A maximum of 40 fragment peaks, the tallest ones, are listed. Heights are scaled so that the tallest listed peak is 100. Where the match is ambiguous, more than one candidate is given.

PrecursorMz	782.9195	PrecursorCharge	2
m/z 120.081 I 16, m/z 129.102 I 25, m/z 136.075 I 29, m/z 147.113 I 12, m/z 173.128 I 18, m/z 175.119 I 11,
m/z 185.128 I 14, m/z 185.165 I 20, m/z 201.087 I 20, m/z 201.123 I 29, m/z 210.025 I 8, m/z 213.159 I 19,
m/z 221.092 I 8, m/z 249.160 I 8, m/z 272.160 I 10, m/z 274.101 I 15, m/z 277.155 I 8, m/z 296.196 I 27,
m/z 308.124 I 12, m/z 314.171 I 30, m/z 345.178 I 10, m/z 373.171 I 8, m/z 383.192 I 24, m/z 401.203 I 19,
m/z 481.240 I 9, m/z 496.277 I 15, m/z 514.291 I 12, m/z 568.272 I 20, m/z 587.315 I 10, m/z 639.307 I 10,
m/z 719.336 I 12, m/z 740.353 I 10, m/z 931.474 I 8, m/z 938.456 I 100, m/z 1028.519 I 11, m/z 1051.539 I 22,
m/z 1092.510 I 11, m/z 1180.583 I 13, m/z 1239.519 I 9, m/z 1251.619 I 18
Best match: ISIAELPTTASYGNK
Conf.: very likely
PTMs: none; Theoretical neutral mass: 1563.8144 Da; Precursor error: +6.4 ppm; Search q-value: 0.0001
What each peak is: 129.10 y1-H2O; 136.08 imm(Y); 147.11 y1; 173.13 a2; 185.13 int. IA; 201.09 int. AE; 201.12 b2; 221.09 int. YG; 272.16 int. SIA; 296.20 b3-H2O; 308.12 int. SYG; 314.17 int. IAE; 401.20 int. SIAE; 481.24 y4; 496.28 b5-H2O; 514.29 b5; 568.27 y5; 639.31 y6; 740.35 y7; 938.46 y9; 1051.54 y10; 1180.58 y11; 1251.62 y12

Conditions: Conditions of this sample: organism: human gut metagenome; material: feces; clinical group: healthy; extract: protein fraction from sequential DNA/RNA/protein extraction, in-gel tryptic digest. The sample was digested using trypsin. The instrument used was Q Exactive HF.